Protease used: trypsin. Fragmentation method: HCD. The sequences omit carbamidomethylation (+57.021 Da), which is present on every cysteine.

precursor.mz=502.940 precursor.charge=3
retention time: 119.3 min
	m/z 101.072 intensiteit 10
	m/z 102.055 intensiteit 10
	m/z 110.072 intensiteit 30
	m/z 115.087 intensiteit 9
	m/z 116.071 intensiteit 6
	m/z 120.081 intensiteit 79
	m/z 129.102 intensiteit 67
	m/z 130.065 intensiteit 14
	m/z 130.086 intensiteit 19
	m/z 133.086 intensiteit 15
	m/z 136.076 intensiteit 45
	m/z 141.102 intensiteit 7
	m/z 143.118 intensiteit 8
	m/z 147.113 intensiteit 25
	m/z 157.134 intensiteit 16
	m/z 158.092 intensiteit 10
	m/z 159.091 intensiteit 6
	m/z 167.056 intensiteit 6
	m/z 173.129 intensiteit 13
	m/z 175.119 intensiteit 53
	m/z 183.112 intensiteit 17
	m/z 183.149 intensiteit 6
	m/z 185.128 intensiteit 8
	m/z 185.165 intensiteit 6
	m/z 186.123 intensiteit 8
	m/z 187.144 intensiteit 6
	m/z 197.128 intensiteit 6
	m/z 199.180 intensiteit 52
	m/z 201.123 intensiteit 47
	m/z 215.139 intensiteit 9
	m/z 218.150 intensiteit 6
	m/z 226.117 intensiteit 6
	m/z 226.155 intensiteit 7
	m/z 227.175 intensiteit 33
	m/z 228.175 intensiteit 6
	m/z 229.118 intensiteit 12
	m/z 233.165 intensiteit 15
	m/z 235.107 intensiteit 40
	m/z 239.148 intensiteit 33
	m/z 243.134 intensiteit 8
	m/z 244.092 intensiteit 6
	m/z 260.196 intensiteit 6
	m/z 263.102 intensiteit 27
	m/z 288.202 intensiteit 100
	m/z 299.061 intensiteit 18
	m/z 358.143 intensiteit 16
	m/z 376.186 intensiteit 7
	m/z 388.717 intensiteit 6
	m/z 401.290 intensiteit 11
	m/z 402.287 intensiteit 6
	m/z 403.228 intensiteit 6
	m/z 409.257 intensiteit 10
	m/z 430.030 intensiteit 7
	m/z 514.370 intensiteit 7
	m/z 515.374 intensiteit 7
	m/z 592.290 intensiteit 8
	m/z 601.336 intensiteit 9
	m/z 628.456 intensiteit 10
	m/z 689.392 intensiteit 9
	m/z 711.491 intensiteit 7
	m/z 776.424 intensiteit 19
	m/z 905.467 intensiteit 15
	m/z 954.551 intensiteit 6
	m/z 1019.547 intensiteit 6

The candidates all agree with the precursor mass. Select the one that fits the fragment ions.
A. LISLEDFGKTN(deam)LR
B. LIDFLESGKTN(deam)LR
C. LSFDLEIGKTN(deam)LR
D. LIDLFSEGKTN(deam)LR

Option: B; peptide: LIDFLESGKTN(deam)LR. Count of matched b and y ions: 5 for A, 8 for B, 5 for C and 6 for D.

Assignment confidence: 0.90
Fragment assignments:
y1: 175.12
y2: 288.20
y3: 403.23
y6: 689.39
y7: 776.42
y7^2+: 388.72
y8: 905.47
b2: 227.18
y1-NH3: 158.09
a2: 199.18
IDF internal: 376.19
E immonium: 102.06
F immonium: 120.08